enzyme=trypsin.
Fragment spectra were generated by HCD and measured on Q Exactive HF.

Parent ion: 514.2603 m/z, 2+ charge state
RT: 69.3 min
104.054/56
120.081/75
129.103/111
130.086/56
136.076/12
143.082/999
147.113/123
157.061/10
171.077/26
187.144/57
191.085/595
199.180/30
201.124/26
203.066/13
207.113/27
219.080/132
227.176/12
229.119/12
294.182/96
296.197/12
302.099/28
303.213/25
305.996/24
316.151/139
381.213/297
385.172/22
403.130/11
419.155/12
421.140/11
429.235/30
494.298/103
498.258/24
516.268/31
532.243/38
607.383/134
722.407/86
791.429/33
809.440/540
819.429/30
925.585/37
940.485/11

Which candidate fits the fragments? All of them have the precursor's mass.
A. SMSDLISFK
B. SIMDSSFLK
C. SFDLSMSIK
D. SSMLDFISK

A; SMSDLISFK.

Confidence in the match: very high
Ion assignments: 191.085: a(2); 809.440: y(7); 381.213: y(3); 316.151: int(SDL); 607.383: y(5); 219.080: b(2); 147.113: y(1); 129.103: y(1)-H2O; 494.298: y(4); 294.182: y(2); 722.407: y(6); 120.081: Imm-F; 104.054: Imm-M; 130.086: y(1)-NH3; 791.429: y(7)-H2O; 199.180: int(LI-CO); 429.235: int(SDLI); 201.124: int(IS); 203.066: int(SD); 227.176: int(LI); 229.119: int(DL); 421.140: b(4); 940.485: y(8); 403.130: b(4)-H2O